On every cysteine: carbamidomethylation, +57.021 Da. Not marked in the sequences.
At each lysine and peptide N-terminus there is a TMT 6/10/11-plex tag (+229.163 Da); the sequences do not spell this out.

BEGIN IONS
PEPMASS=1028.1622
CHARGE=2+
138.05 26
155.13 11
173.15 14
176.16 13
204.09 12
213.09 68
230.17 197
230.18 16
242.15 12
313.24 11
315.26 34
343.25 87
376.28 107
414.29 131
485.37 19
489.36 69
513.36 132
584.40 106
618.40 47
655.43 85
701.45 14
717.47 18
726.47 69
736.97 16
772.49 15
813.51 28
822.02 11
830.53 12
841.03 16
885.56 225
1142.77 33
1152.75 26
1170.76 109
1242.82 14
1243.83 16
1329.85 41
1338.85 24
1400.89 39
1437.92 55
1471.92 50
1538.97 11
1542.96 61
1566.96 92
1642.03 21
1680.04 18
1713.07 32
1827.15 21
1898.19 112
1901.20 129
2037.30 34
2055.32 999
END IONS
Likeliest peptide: IAVAAASKPAVEIK
Probability correct: 99%
Alternative assignments: nothing close
PTMs: only the fixed ones | Error: +1.3 ppm | Explained intensity: 85% | Backbone bonds with an ion: 12 of 13 | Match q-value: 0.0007 | From protein: Cellular retinoic acid-binding protein 2 (CRABP2, P29373) | Position in protein: 32-45
Fragment matches: intact tag at 230.17, int. AVA at 242.15, a(1) at 315.26, b(1) at 343.25, y(1) at 376.28, b(2) at 414.29, a(3) at 485.37, y(2) at 489.36, b(3) at 513.36, b(4) at 584.40, y(3) at 618.40, b(5) at 655.43, y(4) at 717.47, b(6) at 726.47, b(7) at 813.51, y(6) at 885.56, a(8) at 1142.77, b(8)-H2O at 1152.75, b(8) at 1170.76, y(7) at 1242.82, y(7) M+1 at 1243.83, y(8) at 1329.85, b(10) at 1338.85, y(9) at 1400.89, b(11) at 1437.92, y(10) at 1471.92, a(12) at 1538.97, y(11) at 1542.96, b(12) at 1566.96, y(12) at 1642.03, b(13) at 1680.04, y(13) at 1713.07, prec at 2055.32

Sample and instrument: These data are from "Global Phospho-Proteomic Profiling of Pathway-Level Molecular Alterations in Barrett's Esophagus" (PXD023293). Source species: Homo sapiens. Sample details: material: esophageal biopsy; multiplexed: Barrett's esophagus, paired adjacent normal and non-Barrett's control biopsies. Proteins were subjected to digestion with trypsin. These spectra were measured on Q Exactive HF-X. Peaks come from MaxQuant's processed lists, in which most multiply charged fragments are given as 1+.